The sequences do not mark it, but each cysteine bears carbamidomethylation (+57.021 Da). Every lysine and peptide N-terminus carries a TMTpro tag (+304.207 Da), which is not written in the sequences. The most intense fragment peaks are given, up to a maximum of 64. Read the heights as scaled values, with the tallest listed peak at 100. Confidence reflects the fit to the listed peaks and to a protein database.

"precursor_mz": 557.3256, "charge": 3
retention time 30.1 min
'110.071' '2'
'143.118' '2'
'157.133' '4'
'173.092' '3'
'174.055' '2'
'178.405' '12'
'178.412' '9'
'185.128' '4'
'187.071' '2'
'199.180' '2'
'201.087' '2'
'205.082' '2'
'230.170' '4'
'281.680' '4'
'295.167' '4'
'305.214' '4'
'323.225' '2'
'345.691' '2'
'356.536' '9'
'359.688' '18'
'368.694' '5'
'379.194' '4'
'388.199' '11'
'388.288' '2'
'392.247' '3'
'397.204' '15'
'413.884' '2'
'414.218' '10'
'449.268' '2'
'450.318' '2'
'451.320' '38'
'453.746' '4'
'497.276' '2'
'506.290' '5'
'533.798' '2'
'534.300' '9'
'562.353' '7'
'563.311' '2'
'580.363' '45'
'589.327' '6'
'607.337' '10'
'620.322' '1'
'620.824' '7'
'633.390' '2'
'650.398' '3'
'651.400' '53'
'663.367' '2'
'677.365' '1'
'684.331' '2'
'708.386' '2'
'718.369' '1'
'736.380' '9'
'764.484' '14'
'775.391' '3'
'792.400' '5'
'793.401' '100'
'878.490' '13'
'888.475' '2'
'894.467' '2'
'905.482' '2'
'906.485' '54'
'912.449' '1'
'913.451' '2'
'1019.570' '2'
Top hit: SGGTEGLLAEK - 99%
Mods: only the fixed ones
Monoisotopic mass: 1668.9543 Da
Precursor error: +0.4 ppm
Backbone bonds with an ion: 10 of 10
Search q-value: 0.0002
Taxon: Homo sapiens
Neutral mass: 1668.955 Da
Order not shown by the fragments: none
Peak assignments:
'110.071' '2' (?)
'143.118' '2' (?)
'157.133' '4' (int LA-CO)
'173.092' '3' (int AE-CO)
'174.055' '2' (?)
'178.405' '12' (?)
'178.412' '9' (?)
'185.128' '4' (int LA)
'187.071' '2' (int EG)
'199.180' '2' (?)
'201.087' '2' (int AE)
'205.082' '2' (?)
'230.170' '4' (?)
'281.680' '4' (y2-H2O^2+)
'295.167' '4' (?)
'305.214' '4' (cleaved tag)
'323.225' '2' (?)
'345.691' '2' (?)
'356.536' '9' (?)
'359.688' '18' (?)
'368.694' '5' (?)
'379.194' '4' (?)
'388.199' '11' (?)
'388.288' '2' (?)
'392.247' '3' (b1)
'397.204' '15' (?)
'413.884' '2' (?)
'414.218' '10' (?)
'449.268' '2' (b2)
'450.318' '2' (?)
'451.320' '38' (y1)
'453.746' '4' (?)
'497.276' '2' (?)
'506.290' '5' (b3)
'533.798' '2' (?)
'534.300' '9' (?)
'562.353' '7' (y2-H2O)
'563.311' '2' (?)
'580.363' '45' (y2)
'589.327' '6' (b4-H2O)
'607.337' '10' (b4)
'620.322' '1' (?)
'620.824' '7' (?)
'633.390' '2' (y3-H2O)
'650.398' '3' (?)
'651.400' '53' (y3)
'663.367' '2' (?)
'677.365' '1' (?)
'684.331' '2' (?)
'708.386' '2' (a5)
'718.369' '1' (b5-H2O)
'736.380' '9' (b5)
'764.484' '14' (y4)
'775.391' '3' (b6-H2O)
'792.400' '5' (?)
'793.401' '100' (b6)
'878.490' '13' (a7)
'888.475' '2' (b7-H2O)
'894.467' '2' (?)
'905.482' '2' (?)
'906.485' '54' (b7)
'912.449' '1' (?)
'913.451' '2' (?)
'1019.570' '2' (b8)

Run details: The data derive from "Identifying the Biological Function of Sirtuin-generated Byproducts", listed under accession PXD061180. The sample was prepared from Homo sapiens. Conditions of this sample: strain: HCT116; material: cell lysate; extract: soluble fraction after 48-58 °C heat gradient; multiplexed treatments: water control, O-acetyl-ADP-ribose, ADP-ribose, nicotinamide, NAD, AMP (1 mM each). Digest: trypsin. MS instrument: Orbitrap Fusion Lumos | fragmentation: HCD.